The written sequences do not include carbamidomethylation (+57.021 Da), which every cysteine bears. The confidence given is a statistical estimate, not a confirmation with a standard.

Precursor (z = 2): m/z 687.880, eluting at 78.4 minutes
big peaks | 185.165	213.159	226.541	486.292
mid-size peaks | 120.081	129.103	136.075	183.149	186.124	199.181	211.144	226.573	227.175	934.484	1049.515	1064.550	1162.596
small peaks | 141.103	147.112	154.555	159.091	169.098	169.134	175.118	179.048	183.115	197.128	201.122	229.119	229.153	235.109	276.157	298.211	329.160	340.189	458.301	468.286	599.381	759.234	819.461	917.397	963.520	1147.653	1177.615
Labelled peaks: y1+ +K 147.112, y2+ +E 276.157, y4+ +PL 486.292, y5+ +I 599.381, y7+ +GY 819.461, y8+ +N(+0.98) 934.484, y9+ +D 1049.515, y10+ +L 1162.596, b2+ +VL 213.159, y1-H2O+ 129.103, y4-H2O+ 468.286, a2+ 185.165, IP-CO internal 183.149, LL-CO internal 199.181, LD-CO internal 201.122, IP internal 211.144, LL internal 227.175, LD internal 229.119, PLE internal 340.189, Y immonium 136.075
Assignment: VLLDN(+0.98)GYIPLEK (99%)
Modified residues: deamidation on N5 | Molecular formula: C64H103N13O20 | Calculated mass: 1373.7442 Da | Intensity explained: 61% | Bond coverage: 8 of 11 | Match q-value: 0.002 | Organism: Fervidobacterium changbaicum | Precursor neutral mass: 1373.745 Da | Residues the ladder does not order: V1-L2, G6-Y7, P9-L10

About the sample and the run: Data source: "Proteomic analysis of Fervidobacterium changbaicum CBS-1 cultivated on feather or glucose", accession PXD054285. The biological source of the sample is Fervidobacterium changbaicum. Experimental condition: strain: CBS-1; genome: CP026721. The sample was digested using trypsin. What were the spectra measured on? Orbitrap Exploris 480.